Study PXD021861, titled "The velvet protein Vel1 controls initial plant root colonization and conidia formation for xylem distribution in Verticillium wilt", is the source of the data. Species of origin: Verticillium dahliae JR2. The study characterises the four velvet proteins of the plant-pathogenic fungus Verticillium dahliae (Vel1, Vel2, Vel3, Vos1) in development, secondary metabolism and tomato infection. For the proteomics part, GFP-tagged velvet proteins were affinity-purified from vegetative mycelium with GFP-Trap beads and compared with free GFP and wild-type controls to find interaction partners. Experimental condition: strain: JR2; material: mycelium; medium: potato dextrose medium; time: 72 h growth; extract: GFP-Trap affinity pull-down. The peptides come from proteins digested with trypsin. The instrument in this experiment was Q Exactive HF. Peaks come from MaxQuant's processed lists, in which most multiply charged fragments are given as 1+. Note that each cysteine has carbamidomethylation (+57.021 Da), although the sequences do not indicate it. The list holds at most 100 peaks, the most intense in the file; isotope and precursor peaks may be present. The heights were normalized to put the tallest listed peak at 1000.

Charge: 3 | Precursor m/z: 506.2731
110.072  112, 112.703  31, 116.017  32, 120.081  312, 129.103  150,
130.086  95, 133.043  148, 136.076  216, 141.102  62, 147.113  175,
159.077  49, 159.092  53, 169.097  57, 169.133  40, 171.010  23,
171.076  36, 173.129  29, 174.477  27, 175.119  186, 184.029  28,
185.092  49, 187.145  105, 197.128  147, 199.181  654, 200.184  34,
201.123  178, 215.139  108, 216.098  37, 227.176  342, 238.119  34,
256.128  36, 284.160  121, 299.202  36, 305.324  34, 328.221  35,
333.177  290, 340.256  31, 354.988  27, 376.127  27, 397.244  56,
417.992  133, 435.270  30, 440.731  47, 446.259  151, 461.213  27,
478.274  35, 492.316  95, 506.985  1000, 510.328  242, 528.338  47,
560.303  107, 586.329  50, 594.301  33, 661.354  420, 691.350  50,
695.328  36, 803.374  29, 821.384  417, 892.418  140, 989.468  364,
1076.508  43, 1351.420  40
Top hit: LILTSPACTNIGEK
Match probability: 0.99
Other candidates: n/a
Theoretical neutral mass: 1515.7967 Da; Precursor error: +0.5 ppm; Matched intensity: 59%; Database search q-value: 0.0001; Source protein: Eukaryotic translation initiation factor 2 subunit gamma (BJF96_g4736, A0A2J8CYL5); Protein positions: 467-480; Neutral mass: 1515.797 Da
Peak annotations:
m/z 129.103: y1-H2O
m/z 130.086: y1-NH3
m/z 133.043: imm C(cam)
m/z 141.102: int PA-CO
m/z 147.113: y1
m/z 169.097: int PA
m/z 185.092: int SP
m/z 187.145: int LT-CO
m/z 197.128: int LT-H2O
m/z 199.181: a2
m/z 200.184: a2 M+1
m/z 215.139: int LT
m/z 216.098: int TN
m/z 227.176: b2
m/z 238.119: int SPA-H2O
m/z 256.128: int SPA
m/z 328.221: int ILT
m/z 333.177: y3
m/z 340.256: b3
m/z 376.127: int CTN
m/z 446.259: y4
m/z 510.328: b5-H2O
m/z 528.338: b5
m/z 560.303: y5
m/z 661.354: y6
m/z 803.374: y7-H2O
m/z 821.384: y7
m/z 892.418: y8
m/z 989.468: y9
m/z 1076.508: y10